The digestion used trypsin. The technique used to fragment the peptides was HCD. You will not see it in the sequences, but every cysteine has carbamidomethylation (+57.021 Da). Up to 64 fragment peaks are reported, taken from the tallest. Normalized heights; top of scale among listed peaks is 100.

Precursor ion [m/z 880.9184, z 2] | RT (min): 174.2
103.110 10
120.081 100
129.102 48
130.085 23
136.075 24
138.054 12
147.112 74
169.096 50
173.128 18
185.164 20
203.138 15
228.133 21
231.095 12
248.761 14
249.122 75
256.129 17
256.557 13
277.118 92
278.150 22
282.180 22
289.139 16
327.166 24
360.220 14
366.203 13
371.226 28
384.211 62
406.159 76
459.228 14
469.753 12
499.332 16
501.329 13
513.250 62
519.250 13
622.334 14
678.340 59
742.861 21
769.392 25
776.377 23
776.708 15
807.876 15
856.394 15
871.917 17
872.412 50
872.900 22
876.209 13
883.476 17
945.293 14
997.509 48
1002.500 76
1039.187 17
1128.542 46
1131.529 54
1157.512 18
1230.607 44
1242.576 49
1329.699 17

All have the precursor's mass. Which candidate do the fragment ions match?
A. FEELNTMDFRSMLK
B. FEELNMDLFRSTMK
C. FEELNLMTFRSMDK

B (FEELNMDLFRSTMK). How many b and y ions does each candidate match? 9 for A, 13 for B and 9 for C.

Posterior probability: 99%
Identified fragments:
m/z 147.112: y1
m/z 278.150: y2
m/z 622.334: y5
m/z 769.392: y6
m/z 997.509: y8
m/z 1128.542: y9
m/z 1242.576: y10
m/z 678.340: y11²⁺
m/z 742.861: y12²⁺
m/z 277.118: b2
m/z 406.159: b3
m/z 519.250: b4
m/z 807.876: b13²⁺
m/z 129.102: y1-H2O
m/z 130.085: y1-NH3
m/z 249.122: a2
m/z 871.917: p-H2O²⁺
m/z 872.412: p-NH3²⁺
m/z 228.133: int LN
m/z 120.081: imm(F)